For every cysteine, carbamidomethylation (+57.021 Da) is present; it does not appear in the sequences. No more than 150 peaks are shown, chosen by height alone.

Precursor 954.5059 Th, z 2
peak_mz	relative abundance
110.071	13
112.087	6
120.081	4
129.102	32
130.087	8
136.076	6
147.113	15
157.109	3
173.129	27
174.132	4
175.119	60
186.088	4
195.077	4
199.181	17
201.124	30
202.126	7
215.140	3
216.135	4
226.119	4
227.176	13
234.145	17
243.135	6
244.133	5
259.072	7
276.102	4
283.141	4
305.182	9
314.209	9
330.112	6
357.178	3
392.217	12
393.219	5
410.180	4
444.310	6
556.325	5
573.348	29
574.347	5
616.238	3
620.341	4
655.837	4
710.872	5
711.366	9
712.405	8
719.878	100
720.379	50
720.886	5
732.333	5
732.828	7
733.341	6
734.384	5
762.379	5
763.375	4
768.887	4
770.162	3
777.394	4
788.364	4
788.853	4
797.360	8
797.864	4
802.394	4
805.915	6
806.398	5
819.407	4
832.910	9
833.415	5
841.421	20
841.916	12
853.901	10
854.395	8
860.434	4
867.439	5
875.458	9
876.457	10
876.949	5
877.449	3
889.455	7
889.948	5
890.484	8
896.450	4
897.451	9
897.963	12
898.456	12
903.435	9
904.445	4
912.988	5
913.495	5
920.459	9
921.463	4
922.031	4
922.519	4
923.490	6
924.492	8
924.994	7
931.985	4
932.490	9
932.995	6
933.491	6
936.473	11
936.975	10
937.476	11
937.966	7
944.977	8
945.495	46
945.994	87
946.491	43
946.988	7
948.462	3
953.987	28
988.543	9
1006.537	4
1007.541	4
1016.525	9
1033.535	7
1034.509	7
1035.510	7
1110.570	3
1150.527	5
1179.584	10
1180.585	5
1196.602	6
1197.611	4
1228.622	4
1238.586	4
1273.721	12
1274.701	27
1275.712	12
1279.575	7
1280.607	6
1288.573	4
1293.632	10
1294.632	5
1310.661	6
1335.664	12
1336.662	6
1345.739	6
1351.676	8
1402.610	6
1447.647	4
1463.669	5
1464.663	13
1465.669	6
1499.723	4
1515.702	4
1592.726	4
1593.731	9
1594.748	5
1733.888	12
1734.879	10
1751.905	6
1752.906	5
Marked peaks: 175.119 -> y1, 444.310 -> y3, 573.348 -> y4, 819.407 -> y6, 920.459 -> y7, 1033.535 -> y8, 1196.602 -> y9, 1310.661 -> y10, 655.837 -> y10++, 719.878 -> y11++, 777.394 -> y12++, 805.915 -> y13++, 841.421 -> y14++, 897.963 -> y15++, 227.176 -> b2, 712.405 -> b7, 875.458 -> b8, 988.543 -> b9, 1335.664 -> b12, 1733.888 -> b15, 867.439 -> b15++, 157.109 -> y1-H2O, 556.325 -> y4-NH3, 802.394 -> y6-NH3, 903.435 -> y7-NH3, 1016.525 -> y8-NH3, 1179.584 -> y9-NH3, 1293.632 -> y10-NH3, 710.872 -> y11-H2O++, 711.366 -> y11-NH3++, 768.887 -> y12-NH3++, 832.910 -> y14-NH3++, 889.455 -> y15-NH3++, 199.181 -> a2, 945.495 -> precursor-H2O++, 945.994 -> precursor-NH3++, 215.140 -> internal IT, 243.135 -> internal EL, 357.178 -> internal LAGD, 112.087 -> immonium R-NH3, 136.076 -> immonium Y, 574.347 -> y4 13C, 720.379 -> y11++ 13C, 720.886 -> y11++ 13C2, 833.415 -> y14-NH3++ 13C, 841.916 -> y14++ 13C, 904.445 -> y7-NH3 13C, 921.463 -> y7 13C, 946.491 -> precursor-NH3++ 13C, 946.988 -> precursor-NH3++ 13C2, 1180.585 -> y9-NH3 13C, 1197.611 -> y9 13C, 1294.632 -> y10-NH3 13C, 1336.662 -> b12 13C, 1734.879 -> b15 13C
Assignment: ILAGDKNYITMDELRR
Confidence in the match: 99%
Competing matches: none
Mods: none; Chemical formula: C82H138N24O26S; Precursor mass error: +2.0 ppm; Intensity explained: 51%; Bond coverage: 13 of 15; Protein: Alpha-actinin-1 (ACTN1, P12814); Taxon: Homo sapiens; Order not shown by the fragments: M11-D12, L14-R15

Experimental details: The sample was prepared from Homo sapiens. Recorded for this sample: material: integrin adhesion complexes from keratinocytes; time: 72 h culture; extract: DTBP-crosslinked integrin adhesion complex isolation, in-gel trypsin digestion. Digestion protease: trypsin. Spectrometer: Q Exactive HF.